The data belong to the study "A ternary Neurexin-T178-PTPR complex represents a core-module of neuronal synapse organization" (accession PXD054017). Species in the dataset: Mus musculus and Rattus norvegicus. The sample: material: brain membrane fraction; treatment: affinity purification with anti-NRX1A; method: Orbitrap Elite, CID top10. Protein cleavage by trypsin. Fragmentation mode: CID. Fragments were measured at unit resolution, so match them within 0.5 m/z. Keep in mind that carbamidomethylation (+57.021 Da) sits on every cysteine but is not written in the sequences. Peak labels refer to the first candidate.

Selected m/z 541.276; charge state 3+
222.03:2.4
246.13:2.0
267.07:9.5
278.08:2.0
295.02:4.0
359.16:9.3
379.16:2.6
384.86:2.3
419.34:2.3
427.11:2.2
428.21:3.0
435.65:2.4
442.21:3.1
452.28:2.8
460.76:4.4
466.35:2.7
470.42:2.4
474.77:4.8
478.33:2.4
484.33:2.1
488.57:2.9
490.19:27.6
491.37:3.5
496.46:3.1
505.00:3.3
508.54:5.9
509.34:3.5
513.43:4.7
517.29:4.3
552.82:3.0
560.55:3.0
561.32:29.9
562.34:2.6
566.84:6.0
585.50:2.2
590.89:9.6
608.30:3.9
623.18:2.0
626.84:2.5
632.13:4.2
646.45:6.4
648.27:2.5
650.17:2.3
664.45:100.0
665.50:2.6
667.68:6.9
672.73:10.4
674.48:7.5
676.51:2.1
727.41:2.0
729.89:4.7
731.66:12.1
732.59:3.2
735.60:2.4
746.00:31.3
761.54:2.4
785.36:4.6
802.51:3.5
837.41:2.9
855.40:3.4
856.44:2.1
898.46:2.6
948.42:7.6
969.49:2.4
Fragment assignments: y(2) at 246.13, b(2) at 278.08, y(3) at 359.16, a(3) at 379.16, y(7) 2+ at 419.34, y(4) at 490.19, y(4) isotope at 491.37, y(5) at 561.32, y(5) isotope at 562.34, y(12) 2+ at 672.73, y(6) at 674.48, y(13) 2+ at 729.89, b(7) at 785.36, y(7) at 837.41, b(8) at 948.42
Ranked matches:
1. YNEGHALYLAMLAR, 0.99
Matched intensity: 28%; Bond coverage: 8 of 13; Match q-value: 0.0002; Protein: Ras-specific guanine nucleotide-releasing factor 2 (Rasgrf2, P70392); Location: 7-20; Taxon: Mus musculus; Precursor neutral mass: 1620.806 Da